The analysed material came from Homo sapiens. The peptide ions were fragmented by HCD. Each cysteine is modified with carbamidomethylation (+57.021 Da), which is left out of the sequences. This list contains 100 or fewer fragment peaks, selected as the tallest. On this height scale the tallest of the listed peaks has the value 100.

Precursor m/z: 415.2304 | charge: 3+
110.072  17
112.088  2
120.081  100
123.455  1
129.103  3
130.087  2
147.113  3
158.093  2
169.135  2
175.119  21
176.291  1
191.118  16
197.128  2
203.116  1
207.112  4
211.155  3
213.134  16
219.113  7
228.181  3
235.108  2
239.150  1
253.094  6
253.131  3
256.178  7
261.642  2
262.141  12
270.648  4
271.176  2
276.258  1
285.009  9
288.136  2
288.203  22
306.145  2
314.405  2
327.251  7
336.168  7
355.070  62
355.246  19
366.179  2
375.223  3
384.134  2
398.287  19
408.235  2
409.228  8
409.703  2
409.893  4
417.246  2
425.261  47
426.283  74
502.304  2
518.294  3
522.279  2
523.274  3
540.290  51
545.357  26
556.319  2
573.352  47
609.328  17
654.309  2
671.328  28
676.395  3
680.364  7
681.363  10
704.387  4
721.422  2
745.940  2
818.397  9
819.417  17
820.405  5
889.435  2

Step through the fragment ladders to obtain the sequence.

Precursor m/z = 415.2304, charge = 3+, neutral mass = 1242.669 Da.

The y ladder begins at 19.018 (water plus a proton) and is read from the C-terminus:
y1 175.119: +156.101 = R
y2 288.203: +113.084 = L/I
y3 425.261: +137.058 = H
y4 540.290: +115.029 = D
y5 671.328: +131.038 = M
y6 818.397: +147.069 = F
y7 889.435: +71.038 = A
Delta mass, final y ion to intact peptide (MH+): 354.24 = residues not identified by this step

b series, N-terminal end first, starting from the mass of a proton (1.007):
b2 256.178: +255.171 = possibly R + V
b3 355.246: +99.068 = V
b4 426.283: +71.037 = A
b5 573.352: +147.069 = F
b6 704.387: +131.035 = M
b7 819.417: +115.030 = D
From the final b ion to the whole peptide (MH+ minus water): 406.25 = residues not identified by this step

Partial sequence: [255.171 Da]VAFMDHLR. L is written for L/I.

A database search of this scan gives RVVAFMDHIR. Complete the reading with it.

255.171 = RV (calculated 255.170)
The whole peptide comes to 1242.666 Da, against 1242.669 measured.

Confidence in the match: 99%
Assigned peaks: y_1 (175.119), y_2 (288.203), y_3 (425.261), y_3++ (213.134), y_4 (540.290), y_4++ (270.648), y_5 (671.328), y_5++ (336.168), y_6 (818.397), y_6++ (409.703), y_7 (889.435), b_2 (256.178), b_3 (355.246), b_4 (426.283), b_5 (573.352), b_6 (704.387), b_7 (819.417), y_1-NH3 (158.093), y_2-NH3 (271.176), y_3-NH3 (408.235), y_4-H2O (522.279), y_4-H2O++ (261.642), y_5-NH3 (654.309), b_2-NH3 (239.150), b_5-NH3 (556.319), a_2 (228.181), a_3 (327.251), a_4 (398.287), a_5 (545.357), a_6 (676.395), parent-H2O+++ (409.228), int. AF-CO (191.118), int. AF (219.113), int. DH (253.094), int. DHI (366.179), int. MDH (384.134), immonium H (110.072), immonium R-NH3 (112.088), immonium F (120.081)